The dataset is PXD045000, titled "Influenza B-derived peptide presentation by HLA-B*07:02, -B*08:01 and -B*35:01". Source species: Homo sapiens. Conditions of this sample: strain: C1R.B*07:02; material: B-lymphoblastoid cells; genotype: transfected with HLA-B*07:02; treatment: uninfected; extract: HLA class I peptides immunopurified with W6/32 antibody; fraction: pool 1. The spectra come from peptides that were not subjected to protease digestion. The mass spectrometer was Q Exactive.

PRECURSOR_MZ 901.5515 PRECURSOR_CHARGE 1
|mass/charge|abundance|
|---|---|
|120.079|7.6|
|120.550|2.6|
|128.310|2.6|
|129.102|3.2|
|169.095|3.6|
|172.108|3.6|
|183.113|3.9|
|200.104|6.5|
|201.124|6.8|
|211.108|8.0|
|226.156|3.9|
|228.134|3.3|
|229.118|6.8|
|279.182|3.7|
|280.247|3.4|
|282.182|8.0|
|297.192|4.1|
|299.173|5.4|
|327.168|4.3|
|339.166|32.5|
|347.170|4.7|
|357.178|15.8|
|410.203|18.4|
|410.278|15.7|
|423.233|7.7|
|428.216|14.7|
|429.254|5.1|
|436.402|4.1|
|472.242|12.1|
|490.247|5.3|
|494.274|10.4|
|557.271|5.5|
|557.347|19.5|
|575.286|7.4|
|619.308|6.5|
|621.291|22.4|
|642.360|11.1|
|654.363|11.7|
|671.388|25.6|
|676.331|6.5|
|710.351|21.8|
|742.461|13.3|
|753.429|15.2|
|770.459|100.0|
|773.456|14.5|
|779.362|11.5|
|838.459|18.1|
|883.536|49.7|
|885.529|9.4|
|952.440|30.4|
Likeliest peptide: KPALFNVL
Certainty: firm, 99%
PTMs: none | Chemical formula: C44H72N10O10 | Theoretical neutral mass: 900.5433 Da | Cleavages seen: 7 of 7 | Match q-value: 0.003 | Protein match: Pre-B-cell leukemia transcription factor 1 (PBX1, P40424) | Organism: Homo sapiens | Precursor neutral mass: 900.544 Da
Matched peaks: 120.08 is Imm-F, 226.16 is b2, 282.18 is int PAL, 297.19 is b3, 410.28 is b4, 429.25 is int PALF, 557.35 is b5, 642.36 is int PALFNV, 654.36 is b6-NH3, 671.39 is b6, 742.46 is a7, 753.43 is b7-NH3, 770.46 is b7, 773.46 is y7, 883.54 is parent-H2O